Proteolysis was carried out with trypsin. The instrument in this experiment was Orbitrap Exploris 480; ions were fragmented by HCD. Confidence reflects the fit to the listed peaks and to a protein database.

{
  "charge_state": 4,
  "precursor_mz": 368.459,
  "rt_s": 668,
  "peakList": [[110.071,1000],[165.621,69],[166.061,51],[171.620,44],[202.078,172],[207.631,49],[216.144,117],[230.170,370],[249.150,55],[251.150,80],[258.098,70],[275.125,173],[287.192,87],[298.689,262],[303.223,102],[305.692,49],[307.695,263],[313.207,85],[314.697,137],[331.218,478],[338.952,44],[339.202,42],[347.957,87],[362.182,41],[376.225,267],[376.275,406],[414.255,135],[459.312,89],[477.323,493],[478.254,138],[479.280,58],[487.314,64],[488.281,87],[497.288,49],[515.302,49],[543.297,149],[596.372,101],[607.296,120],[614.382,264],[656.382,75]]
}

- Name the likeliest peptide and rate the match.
  (+229.16)-TM(+15.99)EIHHTK(+229.16)
Assignment confidence: 99%
Not ruled out: none close

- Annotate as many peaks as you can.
  - 376.275: y1
- 477.323: y2
- 614.382: y3
- 307.695: y3(2+)
- 376.225: y4(2+)
- 251.150: y4(3+)
- 497.288: y6(2+)
- 249.150: y6(4+)
- 331.218: b1
- 478.254: b2
- 607.296: b3
- 459.312: y2-H2O
- 596.372: y3-H2O
- 298.689: y3-H2O(2+)
- 488.281: y6-H2O(2+)
- 414.255: b2-CH4SO
- 543.297: b3-CH4SO
- 656.382: b4-CH4SO
- 303.223: a1
- 275.125: int. HH
- 110.071: immonium H
- 230.170: intact tag